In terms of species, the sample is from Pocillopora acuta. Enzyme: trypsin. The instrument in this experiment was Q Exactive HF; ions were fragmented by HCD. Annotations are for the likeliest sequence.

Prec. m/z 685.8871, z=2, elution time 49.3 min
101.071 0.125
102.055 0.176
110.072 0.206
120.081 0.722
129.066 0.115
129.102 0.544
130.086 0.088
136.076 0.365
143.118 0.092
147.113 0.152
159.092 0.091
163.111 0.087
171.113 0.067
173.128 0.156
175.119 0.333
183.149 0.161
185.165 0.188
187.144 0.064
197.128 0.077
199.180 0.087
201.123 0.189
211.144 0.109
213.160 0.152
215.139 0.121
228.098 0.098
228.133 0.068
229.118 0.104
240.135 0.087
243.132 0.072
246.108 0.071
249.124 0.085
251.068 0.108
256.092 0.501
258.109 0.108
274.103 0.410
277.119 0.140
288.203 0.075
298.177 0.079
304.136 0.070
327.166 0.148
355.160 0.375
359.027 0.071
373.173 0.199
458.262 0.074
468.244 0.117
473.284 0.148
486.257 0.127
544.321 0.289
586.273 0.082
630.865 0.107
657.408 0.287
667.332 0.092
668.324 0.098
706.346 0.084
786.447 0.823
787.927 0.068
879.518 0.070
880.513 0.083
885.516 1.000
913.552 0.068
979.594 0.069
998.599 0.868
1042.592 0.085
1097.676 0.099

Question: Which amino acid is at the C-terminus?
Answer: R (arginine).

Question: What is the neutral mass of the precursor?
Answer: 1369.760 Da, found by subtracting 1.00728 from the m/z and multiplying the difference by 2.

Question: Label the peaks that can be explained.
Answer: 102.055 (imm E), 173.128 (internal TV-CO), 175.119 (y1), 185.165 (internal VL-CO), 201.123 (internal TV), 213.160 (internal VL), 215.139 (internal EL-CO), 229.118 (internal VE), 243.132 (internal EL), 246.108 (a3), 256.092 (b3-H2O), 274.103 (b3), 288.203 (y2), 355.160 (b4-H2O), 373.173 (b4), 458.262 (a5), 468.244 (b5-H2O), 473.284 (y4), 486.257 (b5), 544.321 (y5), 657.408 (y6), 786.447 (y7), 885.516 (y8), 998.599 (y9), 1097.676 (y10)

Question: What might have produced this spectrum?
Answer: DGTVLVELANALR
Confidence: almost certain
Competing matches: n/a

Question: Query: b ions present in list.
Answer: b3, b4 and b5.